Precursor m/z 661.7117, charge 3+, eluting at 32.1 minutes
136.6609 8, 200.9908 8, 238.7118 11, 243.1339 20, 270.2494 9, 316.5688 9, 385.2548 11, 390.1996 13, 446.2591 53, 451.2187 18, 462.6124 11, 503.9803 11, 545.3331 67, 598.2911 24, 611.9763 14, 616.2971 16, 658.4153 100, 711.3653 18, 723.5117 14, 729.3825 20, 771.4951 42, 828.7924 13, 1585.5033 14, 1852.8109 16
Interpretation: EPLEFIIGANQIIVGLEK, 0.90
Mods: none
Elemental formula: C92H151N21O27
Calculated monoisotopic mass: 1982.1088 Da
Mass error: +2.2 ppm
Explained intensity: 72%
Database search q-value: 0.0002
Source protein: FKBP-type peptidyl-prolyl cis-trans isomerase SlyD (slyD, Q9ZK89)
Location: 35-52
Neutral mass: 1982.113 Da
Residues the ladder does not order: E1-F5, I7-Q11, G15-K18
Fragment annotation: 446.2591 -> y4+, 545.3331 -> y5+, 658.4153 -> y6+, 771.4951 -> y7+, 616.2971 -> b5+, 729.3825 -> b6+, 451.2187 -> b4-H2O+, 598.2911 -> b5-H2O+, 711.3653 -> b6-H2O+, 243.1339 -> internal LE, 390.1996 -> internal LEF

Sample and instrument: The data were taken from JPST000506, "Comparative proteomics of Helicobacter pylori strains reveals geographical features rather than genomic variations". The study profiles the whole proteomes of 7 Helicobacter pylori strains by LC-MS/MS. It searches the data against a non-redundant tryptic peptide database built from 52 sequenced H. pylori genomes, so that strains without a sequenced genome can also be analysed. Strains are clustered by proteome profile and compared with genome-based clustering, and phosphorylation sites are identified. Experimental condition: organism: Helicobacter pylori. Enzyme used for proteolysis: trypsin.